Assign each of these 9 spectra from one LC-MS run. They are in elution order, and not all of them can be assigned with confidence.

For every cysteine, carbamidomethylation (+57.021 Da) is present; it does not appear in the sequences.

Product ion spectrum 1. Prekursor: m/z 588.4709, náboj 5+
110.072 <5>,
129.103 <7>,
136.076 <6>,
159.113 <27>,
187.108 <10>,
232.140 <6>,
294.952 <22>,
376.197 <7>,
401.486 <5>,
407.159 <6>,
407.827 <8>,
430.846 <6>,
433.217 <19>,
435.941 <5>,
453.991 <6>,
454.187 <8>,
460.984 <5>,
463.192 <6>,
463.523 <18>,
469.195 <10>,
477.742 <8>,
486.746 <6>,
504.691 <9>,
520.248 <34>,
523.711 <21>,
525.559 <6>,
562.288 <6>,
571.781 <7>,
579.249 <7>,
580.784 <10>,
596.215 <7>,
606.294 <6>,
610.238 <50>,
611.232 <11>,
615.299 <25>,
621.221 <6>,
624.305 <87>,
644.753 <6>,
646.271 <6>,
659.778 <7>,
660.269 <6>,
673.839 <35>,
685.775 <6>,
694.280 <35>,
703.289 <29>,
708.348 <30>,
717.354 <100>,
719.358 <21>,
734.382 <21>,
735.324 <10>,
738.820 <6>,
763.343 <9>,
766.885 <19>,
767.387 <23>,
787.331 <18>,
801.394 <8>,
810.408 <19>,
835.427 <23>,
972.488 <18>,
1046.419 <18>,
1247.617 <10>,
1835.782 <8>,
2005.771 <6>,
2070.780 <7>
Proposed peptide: ESRMSGECAPN(+0.98)VSVSVSTSHTTISGGGSR
Posterior probability: 0.60
Other contenders: ESRMSGECAPNVSVSVSTSHTTISGGGSR as its M+1 isotope, probability 0.30
A deamidated peptide is hard to tell from a heavier isotope of the unmodified one.
Taxon: Homo sapiens
Ions assigned, assuming the first: 376.197 [y4], 433.217 [y5], 520.248 [y6], 734.382 [y8], 835.427 [y9], 972.488 [y10], 486.746 [y10++], 580.784 [y12++], 1247.617 [y13], 624.305 [y13++], 673.839 [y14++], 717.354 [y15++], 766.885 [y16++], 810.408 [y17++], 504.691 [b9++], 660.269 [b12++], 477.742 [y10-H2O++], 571.781 [y12-H2O++], 615.299 [y13-H2O++], 708.348 [y15-H2O++], 801.394 [y17-H2O++], 159.113 [int(VS-CO)], 187.108 [int(VS)], 110.072 [immonium H], 767.387 [y16++ isotope]

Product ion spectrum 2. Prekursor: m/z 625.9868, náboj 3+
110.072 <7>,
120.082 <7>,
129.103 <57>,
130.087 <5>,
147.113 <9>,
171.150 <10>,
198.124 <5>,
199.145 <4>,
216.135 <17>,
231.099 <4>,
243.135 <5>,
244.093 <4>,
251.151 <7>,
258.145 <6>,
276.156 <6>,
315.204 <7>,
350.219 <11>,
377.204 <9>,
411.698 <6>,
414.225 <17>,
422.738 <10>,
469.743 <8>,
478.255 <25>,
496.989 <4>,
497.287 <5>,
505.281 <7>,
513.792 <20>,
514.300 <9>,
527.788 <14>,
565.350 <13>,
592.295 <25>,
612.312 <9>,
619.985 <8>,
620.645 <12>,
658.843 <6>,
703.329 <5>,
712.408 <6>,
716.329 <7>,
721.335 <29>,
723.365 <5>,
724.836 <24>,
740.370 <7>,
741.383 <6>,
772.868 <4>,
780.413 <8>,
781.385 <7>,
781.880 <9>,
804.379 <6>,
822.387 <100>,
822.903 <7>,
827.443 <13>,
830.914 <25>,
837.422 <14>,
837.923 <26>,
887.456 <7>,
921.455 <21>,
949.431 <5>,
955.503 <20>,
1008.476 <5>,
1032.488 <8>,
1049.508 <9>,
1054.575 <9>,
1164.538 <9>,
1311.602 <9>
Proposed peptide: SKVLHFDQVTENTTEK
Posterior probability: 0.99
Mods: none; Formula: C81H130N22O29; Taxon: Homo sapiens; Stretches of unproven order: S1-K2
Ions assigned: 147.113 [y1], 276.156 [y2], 377.204 [y3], 478.255 [y4], 592.295 [y5], 721.335 [y6], 822.387 [y7], 411.698 [y7++], 921.455 [y8], 1049.508 [y9], 1164.538 [y10], 1311.602 [y11], 724.836 [y12++], 781.385 [y13++], 830.914 [y14++], 216.135 [b2], 315.204 [b3], 565.350 [b5], 712.408 [b6], 827.443 [b7], 414.225 [b7++], 955.503 [b8], 1054.575 [b9], 527.788 [b9++], 129.103 [y1-H2O], 130.087 [y1-NH3], 258.145 [y2-H2O], 703.329 [y6-H2O], 804.379 [y7-H2O], 1032.488 [y9-NH3], 716.329 [y12-NH3++], 772.868 [y13-NH3++], 198.124 [b2-H2O], 469.743 [b8-NH3++], 741.383 [b13-H2O++], 619.985 [p-H2O+++], 231.099 [int(TE)], 244.093 [int(DQ)], 251.151 [int(LH)], 350.219 [int(VLH)], 497.287 [int(VLHF)], 110.072 [immonium H], 120.082 [immonium F], 781.880 [y13++ isotope]

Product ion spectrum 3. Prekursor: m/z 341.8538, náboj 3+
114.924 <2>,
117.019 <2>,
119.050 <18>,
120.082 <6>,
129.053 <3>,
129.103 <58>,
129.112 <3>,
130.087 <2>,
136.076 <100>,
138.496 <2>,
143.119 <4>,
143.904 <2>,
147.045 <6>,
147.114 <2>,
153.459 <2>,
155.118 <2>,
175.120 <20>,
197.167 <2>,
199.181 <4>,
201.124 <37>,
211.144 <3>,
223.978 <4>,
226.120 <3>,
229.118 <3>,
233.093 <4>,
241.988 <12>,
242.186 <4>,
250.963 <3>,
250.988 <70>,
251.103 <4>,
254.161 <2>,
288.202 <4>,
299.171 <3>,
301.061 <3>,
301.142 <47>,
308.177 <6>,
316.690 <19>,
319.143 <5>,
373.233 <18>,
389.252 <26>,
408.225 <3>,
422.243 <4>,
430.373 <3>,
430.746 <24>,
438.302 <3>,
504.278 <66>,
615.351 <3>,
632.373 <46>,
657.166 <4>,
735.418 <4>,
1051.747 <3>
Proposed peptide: YDLKDTLR
Posterior probability: 0.99
Mods: none; Formula: C45H74N12O15; Stretches of unproven order: none
Ions assigned: 175.120 [y1], 288.202 [y2], 389.252 [y3], 504.278 [y4], 632.373 [y5], 316.690 [y5++], 373.233 [y6++], 430.746 [y7++], 615.351 [y5-NH3], 308.177 [y5-NH3++], 251.103 [a2], 201.124 [int(DL-CO)], 229.118 [int(DL)], 242.186 [int(LK)], 136.076 [immonium Y]

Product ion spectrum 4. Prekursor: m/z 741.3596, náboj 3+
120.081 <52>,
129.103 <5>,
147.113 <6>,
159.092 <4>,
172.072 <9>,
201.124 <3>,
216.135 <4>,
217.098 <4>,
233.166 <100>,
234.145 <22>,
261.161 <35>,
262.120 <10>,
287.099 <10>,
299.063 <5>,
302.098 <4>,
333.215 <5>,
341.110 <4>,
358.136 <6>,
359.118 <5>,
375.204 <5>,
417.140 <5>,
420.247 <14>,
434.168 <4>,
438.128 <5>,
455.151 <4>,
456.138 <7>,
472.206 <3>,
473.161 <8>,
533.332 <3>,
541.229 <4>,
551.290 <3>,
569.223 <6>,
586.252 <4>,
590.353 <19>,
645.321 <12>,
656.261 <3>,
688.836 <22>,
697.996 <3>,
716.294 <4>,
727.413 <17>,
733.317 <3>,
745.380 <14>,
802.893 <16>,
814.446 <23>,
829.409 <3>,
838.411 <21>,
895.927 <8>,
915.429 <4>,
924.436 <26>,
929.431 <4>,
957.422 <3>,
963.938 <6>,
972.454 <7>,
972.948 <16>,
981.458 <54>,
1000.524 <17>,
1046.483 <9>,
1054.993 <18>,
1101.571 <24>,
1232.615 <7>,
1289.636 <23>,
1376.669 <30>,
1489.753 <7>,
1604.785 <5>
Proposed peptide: IFNGDADLSGMTWSHGLSVSK
Posterior probability: 0.99
Mods: none; Formula: C97H148N26O32S; Taxon: Homo sapiens; Stretches of unproven order: none
Ions assigned: 147.113 [y1], 234.145 [y2], 333.215 [y3], 420.247 [y4], 533.332 [y5], 590.353 [y6], 727.413 [y7], 814.446 [y8], 1000.524 [y9], 1101.571 [y10], 551.290 [y10++], 1232.615 [y11], 1289.636 [y12], 645.321 [y12++], 1376.669 [y13], 688.836 [y13++], 1489.753 [y14], 745.380 [y14++], 1604.785 [y15], 802.893 [y15++], 838.411 [y16++], 895.927 [y17++], 924.436 [y18++], 981.458 [y19++], 1054.993 [y20++], 261.161 [b2], 375.204 [b3], 733.317 [b7], 129.103 [y1-H2O], 216.135 [y2-H2O], 829.409 [y16-H2O++], 972.948 [y19-NH3++], 1046.483 [y20-NH3++], 716.294 [b7-NH3], 915.429 [b9-H2O], 972.454 [b10-H2O], 233.166 [a2], 172.072 [int(NG)], 201.124 [int(LS)], 262.120 [int(FN)], 287.099 [int(NGD)], 302.098 [int(DAD)], 358.136 [int(NGDA)], 359.118 [int(GDAD)], 434.168 [int(FNGD)], 120.081 [immonium F], 159.092 [immonium W]

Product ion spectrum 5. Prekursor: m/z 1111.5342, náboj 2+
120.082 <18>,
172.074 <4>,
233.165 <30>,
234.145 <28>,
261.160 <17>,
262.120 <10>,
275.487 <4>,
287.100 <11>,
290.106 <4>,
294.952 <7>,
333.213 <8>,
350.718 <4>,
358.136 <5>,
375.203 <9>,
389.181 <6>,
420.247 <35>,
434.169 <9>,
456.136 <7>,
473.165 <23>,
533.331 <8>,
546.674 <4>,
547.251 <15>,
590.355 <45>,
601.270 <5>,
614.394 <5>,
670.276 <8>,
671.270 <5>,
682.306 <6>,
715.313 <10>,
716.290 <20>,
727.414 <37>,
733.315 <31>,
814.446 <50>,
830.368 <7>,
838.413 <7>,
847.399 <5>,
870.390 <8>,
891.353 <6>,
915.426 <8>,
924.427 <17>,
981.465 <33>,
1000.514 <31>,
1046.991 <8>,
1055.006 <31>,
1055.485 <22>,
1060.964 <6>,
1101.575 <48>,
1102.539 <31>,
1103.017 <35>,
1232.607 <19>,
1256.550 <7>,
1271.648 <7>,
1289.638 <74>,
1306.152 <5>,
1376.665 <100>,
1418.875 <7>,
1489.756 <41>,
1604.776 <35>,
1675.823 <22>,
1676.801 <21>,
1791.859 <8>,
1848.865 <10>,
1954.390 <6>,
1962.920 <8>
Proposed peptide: IFNGDADLSGMTWSHGLSVSK
Posterior probability: 0.99
Mods: none; Formula: C97H148N26O32S; Taxon: Homo sapiens; Stretches of unproven order: G4-D5, S20-K21
Ions assigned: 234.145 [y2], 333.213 [y3], 420.247 [y4], 533.331 [y5], 590.355 [y6], 727.414 [y7], 814.446 [y8], 1000.514 [y9], 1101.575 [y10], 1232.607 [y11], 1289.638 [y12], 1376.665 [y13], 1489.756 [y14], 1604.776 [y15], 1675.823 [y16], 838.413 [y16++], 924.427 [y18++], 981.465 [y19++], 1055.006 [y20++], 261.160 [b2], 375.203 [b3], 547.251 [b5], 733.315 [b7], 601.270 [b6-NH3], 715.313 [b7-H2O], 716.290 [b7-NH3], 915.426 [b9-H2O], 233.165 [a2], 1102.539 [p-H2O++], 1103.017 [p-NH3++], 172.074 [int(NG)], 262.120 [int(FN)], 287.100 [int(NGD)], 358.136 [int(NGDA)], 434.169 [int(FNGD)], 120.082 [immonium F]

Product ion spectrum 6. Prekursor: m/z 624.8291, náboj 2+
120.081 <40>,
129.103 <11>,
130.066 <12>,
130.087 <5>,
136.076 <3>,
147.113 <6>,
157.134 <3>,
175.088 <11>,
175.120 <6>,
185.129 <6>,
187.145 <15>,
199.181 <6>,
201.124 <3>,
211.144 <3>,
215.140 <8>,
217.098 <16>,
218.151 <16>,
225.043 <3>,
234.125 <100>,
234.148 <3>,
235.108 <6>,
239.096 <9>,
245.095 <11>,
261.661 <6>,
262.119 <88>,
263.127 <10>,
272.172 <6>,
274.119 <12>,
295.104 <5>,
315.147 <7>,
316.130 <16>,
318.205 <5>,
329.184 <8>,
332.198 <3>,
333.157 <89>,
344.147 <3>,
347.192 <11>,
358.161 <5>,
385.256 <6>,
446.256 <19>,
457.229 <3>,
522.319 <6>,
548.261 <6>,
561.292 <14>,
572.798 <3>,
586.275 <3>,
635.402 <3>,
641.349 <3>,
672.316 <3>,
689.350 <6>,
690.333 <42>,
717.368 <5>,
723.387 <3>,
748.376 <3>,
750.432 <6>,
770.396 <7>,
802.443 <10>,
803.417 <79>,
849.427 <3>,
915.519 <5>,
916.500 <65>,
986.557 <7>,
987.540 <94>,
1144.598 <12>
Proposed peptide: NFALLEDVQ(+0.98)AK
Posterior probability: 0.99
Mods: deamidation on Q9; Formula: C56H89N13O19; Taxon: Homo sapiens; Stretches of unproven order: N1-F2, D7-V8
Ions assigned: 147.113 [y1], 218.151 [y2], 347.192 [y3], 561.292 [y5], 690.333 [y6], 803.417 [y7], 916.500 [y8], 987.540 [y9], 262.119 [b2], 333.157 [b3], 129.103 [y1-H2O], 130.087 [y1-NH3], 201.124 [y2-NH3], 329.184 [y3-H2O], 672.316 [y6-H2O], 245.095 [b2-NH3], 315.147 [b3-H2O], 316.130 [b3-NH3], 234.125 [a2], 157.134 [int(AL-CO)], 185.129 [int(AL)], 332.198 [int(FAL)], 344.147 [int(EDV)], 358.161 [int(LED)], 457.229 [int(LEDV)], 120.081 [immonium F]

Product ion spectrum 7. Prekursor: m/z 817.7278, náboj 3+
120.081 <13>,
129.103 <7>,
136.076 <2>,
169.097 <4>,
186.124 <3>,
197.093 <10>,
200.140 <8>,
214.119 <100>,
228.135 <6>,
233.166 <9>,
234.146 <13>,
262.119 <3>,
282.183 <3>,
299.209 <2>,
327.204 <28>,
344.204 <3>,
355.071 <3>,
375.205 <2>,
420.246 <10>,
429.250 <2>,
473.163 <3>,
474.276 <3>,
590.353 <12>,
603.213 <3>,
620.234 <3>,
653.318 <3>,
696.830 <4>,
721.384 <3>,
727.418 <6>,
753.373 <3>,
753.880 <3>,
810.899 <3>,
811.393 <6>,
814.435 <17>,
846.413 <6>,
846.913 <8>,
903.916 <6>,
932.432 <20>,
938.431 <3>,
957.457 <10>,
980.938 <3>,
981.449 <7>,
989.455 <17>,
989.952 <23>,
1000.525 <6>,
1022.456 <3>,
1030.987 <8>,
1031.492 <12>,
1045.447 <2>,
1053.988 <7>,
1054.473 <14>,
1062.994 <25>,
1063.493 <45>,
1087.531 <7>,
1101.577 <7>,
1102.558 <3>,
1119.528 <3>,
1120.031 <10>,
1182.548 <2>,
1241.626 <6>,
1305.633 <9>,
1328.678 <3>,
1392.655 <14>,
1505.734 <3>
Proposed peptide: VNIFNGDADLSGM(+15.99)TWSHGLSVSK
Posterior probability: 0.99
Mods: oxidation on M13; Formula: C106H163N29O36S; Taxon: Homo sapiens; Stretches of unproven order: V1-N2, G12-M13, G18-L19, S20-V21, S22-K23
Ions assigned: 234.146 [y2], 420.246 [y4], 590.353 [y6], 727.418 [y7], 814.435 [y8], 1000.525 [y9], 1101.577 [y10], 1305.633 [y12], 653.318 [y12++], 1392.655 [y13], 696.830 [y13++], 1505.734 [y14], 753.373 [y14++], 810.899 [y15++], 846.413 [y16++], 903.916 [y17++], 932.432 [y18++], 989.455 [y19++], 1062.994 [y20++], 1119.528 [y21++], 214.119 [b2], 327.204 [b3], 474.276 [b4], 129.103 [y1-H2O], 1241.626 [y12-CH4SO], 957.457 [y19-CH4SO++], 980.938 [y19-NH3++], 1030.987 [y20-CH4SO++], 1053.988 [y20-H2O++], 1054.473 [y20-NH3++], 1087.531 [y21-CH4SO++], 197.093 [b2-NH3], 186.124 [a2], 299.209 [a3], 200.140 [int(NI-CO)], 228.135 [int(NI)], 262.119 [int(FN)], 375.205 [int(NIF)], 120.081 [immonium F], 753.880 [y14++ isotope], 846.913 [y16++ isotope], 989.952 [y19++ isotope], 1031.492 [y20-CH4SO++ isotope], 1063.493 [y20++ isotope]

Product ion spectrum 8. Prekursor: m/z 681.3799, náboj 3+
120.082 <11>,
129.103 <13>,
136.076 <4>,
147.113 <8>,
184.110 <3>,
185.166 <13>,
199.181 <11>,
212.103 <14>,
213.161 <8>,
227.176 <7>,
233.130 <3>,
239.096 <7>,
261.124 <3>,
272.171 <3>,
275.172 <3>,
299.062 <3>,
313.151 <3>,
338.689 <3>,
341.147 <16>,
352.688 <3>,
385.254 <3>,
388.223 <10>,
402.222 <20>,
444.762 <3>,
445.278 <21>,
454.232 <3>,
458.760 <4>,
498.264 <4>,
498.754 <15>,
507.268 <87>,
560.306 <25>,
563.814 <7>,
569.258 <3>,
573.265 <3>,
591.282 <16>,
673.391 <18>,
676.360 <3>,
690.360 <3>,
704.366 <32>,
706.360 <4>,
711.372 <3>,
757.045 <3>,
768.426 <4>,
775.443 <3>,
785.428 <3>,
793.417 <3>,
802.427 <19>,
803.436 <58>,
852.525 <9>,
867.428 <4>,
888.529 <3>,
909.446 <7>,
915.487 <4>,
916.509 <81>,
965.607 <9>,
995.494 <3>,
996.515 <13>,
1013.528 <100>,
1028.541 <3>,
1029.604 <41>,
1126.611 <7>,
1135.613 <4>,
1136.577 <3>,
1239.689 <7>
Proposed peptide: KDLSM(+15.99)IVLLPNEIDGLQK
Posterior probability: 0.99
Mods: oxidation on M5; Formula: C90H156N22O29S; Stretches of unproven order: K1-M5, P10-N11, G15-L16
Ions assigned: 147.113 [y1], 275.172 [y2], 445.278 [y4], 560.306 [y5], 673.391 [y6], 802.427 [y7], 1013.528 [y9], 507.268 [y9++], 1126.611 [y10], 563.814 [y10++], 1239.689 [y11], 591.282 [b5], 704.366 [b6], 352.688 [b6++], 803.436 [b7], 402.222 [b7++], 916.509 [b8], 458.760 [b8++], 1029.604 [b9], 129.103 [y1-H2O], 996.515 [y9-NH3], 498.264 [y9-H2O++], 498.754 [y9-NH3++], 573.265 [b5-H2O], 785.428 [b7-H2O], 852.525 [b8-CH4SO], 965.607 [b9-CH4SO], 676.360 [b12-H2O++], 775.443 [a7], 888.529 [a8], 184.110 [int(PN-CO)], 185.166 [int(IV-CO)], 199.181 [int(LL-CO)], 212.103 [int(PN)], 213.161 [int(IV)], 227.176 [int(LL)], 341.147 [int(PNE)], 454.232 [int(LPNE)], 569.258 [int(PNEID)]

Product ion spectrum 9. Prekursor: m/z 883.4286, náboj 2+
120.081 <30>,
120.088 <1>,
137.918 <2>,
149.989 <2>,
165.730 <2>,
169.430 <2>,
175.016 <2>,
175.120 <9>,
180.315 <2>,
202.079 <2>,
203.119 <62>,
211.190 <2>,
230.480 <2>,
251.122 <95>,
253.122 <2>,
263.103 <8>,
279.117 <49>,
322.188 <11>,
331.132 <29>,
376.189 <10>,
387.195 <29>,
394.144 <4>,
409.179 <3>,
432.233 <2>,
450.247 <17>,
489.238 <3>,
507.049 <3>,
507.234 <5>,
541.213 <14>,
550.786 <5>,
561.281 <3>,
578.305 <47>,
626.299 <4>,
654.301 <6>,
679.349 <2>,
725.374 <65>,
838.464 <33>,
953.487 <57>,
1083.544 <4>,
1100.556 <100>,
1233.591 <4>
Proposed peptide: (+43.01)-NTKFMFDLFQQFR as its M+1 isotope
Posterior probability: 0.90
Mods: carbamylation on the N-terminus; Formula: C82H117N21O21S; Stretches of unproven order: N1-K3, F4-M5
Ions assigned: 175.120 [y1], 322.188 [y2], 450.247 [y3], 578.305 [y4], 725.374 [y5], 838.464 [y6], 953.487 [y7], 1100.556 [y8], 550.786 [y8++], 387.195 [b3], 432.233 [y3-H2O], 561.281 [y4-NH3], 251.122 [int(FM-CO)], 263.103 [int(FD)], 279.117 [int(FM)], 376.189 [int(FDL)], 394.144 [int(MFD)], 541.213 [int(FMFD)], 120.081 [immonium F]

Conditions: The sample was obtained from Homo sapiens. Fragment ions were generated by HCD.